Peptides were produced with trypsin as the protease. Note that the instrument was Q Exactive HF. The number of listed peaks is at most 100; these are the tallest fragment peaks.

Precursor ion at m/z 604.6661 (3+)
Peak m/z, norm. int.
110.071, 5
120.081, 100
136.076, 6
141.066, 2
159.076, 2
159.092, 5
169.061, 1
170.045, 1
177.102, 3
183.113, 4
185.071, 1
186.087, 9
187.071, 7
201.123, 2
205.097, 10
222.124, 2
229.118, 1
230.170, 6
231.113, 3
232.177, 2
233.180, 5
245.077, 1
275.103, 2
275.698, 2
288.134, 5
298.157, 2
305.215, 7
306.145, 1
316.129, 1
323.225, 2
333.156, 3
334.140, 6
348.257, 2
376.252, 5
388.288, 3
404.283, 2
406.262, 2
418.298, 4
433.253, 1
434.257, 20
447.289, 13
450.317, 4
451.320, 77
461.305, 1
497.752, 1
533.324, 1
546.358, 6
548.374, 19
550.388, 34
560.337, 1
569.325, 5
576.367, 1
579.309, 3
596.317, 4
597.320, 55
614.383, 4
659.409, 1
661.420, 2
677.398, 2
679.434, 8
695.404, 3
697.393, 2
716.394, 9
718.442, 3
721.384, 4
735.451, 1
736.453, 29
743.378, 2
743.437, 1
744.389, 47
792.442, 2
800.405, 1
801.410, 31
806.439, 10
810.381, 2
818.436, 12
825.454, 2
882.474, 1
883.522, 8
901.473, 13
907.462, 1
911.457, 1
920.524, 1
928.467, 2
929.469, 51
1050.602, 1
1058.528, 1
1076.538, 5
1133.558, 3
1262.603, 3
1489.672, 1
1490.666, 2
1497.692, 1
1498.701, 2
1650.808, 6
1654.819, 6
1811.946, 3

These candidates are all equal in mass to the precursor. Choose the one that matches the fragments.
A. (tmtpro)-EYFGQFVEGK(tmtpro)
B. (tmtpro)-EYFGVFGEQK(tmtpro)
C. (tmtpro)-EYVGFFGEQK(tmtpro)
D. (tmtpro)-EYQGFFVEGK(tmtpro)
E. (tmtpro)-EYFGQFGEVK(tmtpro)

Answer: E, (tmtpro)-EYFGQFGEVK(tmtpro). Matching the b and y ions to the spectrum gives 9 for A, 5 for B, 3 for C, 7 for D and 14 for E.

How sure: confident
Peak identities: 120.081 -> Imm-F, 136.076 -> Imm-Y, 159.076 -> internal GE-CO, 169.061 -> internal GE-H2O, 177.102 -> internal FG-CO, 186.087 -> internal GQ, 187.071 -> internal GE, 201.123 -> internal EV-CO, 205.097 -> internal FG, 229.118 -> internal EV, 275.698 -> y2²⁺, 305.215 -> whole tag, 316.129 -> internal FGE-H2O, 333.156 -> internal FGQ, 334.140 -> internal FGE, 406.262 -> a1, 434.257 -> b1, 451.320 -> y1, 550.388 -> y2, 569.325 -> a2, 579.309 -> b2-H2O, 597.320 -> b2, 661.420 -> y3-H2O, 679.434 -> y3, 716.394 -> a3, 718.442 -> y4-H2O, 736.453 -> y4, 744.389 -> b3, 801.410 -> b4, 883.522 -> y5, 901.473 -> a5, 911.457 -> b5-H2O, 929.469 -> b5, 1058.528 -> b6-H2O, 1076.538 -> b6, 1133.558 -> b7, 1262.603 -> b8